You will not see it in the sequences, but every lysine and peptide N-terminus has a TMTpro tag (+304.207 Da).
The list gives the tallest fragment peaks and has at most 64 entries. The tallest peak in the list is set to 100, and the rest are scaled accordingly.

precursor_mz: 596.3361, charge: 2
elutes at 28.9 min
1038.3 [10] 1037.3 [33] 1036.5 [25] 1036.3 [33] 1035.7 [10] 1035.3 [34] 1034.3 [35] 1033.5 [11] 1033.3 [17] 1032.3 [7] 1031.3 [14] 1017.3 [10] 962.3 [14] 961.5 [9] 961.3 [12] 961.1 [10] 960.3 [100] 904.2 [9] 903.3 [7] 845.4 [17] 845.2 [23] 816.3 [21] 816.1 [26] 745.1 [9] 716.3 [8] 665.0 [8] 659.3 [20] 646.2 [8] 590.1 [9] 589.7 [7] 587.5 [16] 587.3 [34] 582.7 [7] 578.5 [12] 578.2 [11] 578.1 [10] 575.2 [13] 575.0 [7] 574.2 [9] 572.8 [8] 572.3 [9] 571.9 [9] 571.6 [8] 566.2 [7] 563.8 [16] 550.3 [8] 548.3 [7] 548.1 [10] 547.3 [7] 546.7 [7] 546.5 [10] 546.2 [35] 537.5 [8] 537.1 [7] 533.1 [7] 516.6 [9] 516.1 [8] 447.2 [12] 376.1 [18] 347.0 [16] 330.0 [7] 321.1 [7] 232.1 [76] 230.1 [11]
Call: AAVLGEN[Deamidated]GR - near certain, 99%
PTMs: deamidation on N7
Elemental formula: C44[13C]7H87N13[15N]2O17
Monoisotopic mass: 1190.6580 Da
Precursor error: -0.3 ppm
Explained intensity: 42%
Backbone bonds with an ion: 8 of 8
Protein: RNA-binding protein Raly (RALY, Q9UKM9)
Protein positions: 70-78
Species: Homo sapiens
Neutral mass: 1190.658 Da
Residues the ladder does not order: none
Annotation: b7 = 960.3 | y2 = 232.1 | b3 = 546.2 | p-H2O++ = 587.3 | y8 = 816.1 | b6 = 845.2 | b4 = 659.3 | b1 = 376.1 | y3 = 347.0 | b2 = 447.2 | b8 = 1017.3 | y7 = 745.1 | b5 = 716.3 | y6 = 646.2 | y5-NH3 = 516.1 | y5 = 533.1 | y3-NH3 = 330.0

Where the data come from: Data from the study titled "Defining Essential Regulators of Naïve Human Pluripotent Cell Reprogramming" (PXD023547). Organism(s): Homo sapiens. Recorded for this sample: material: pluripotent stem cell chromatin; extract: anti-PCGF3+5 chromatin immunoprecipitation (RIME). Enzyme used for proteolysis: trypsin. MS2 spectra: CID, acquired on Orbitrap Fusion Lumos. Fragments were measured at unit resolution, so match them within 0.5 m/z.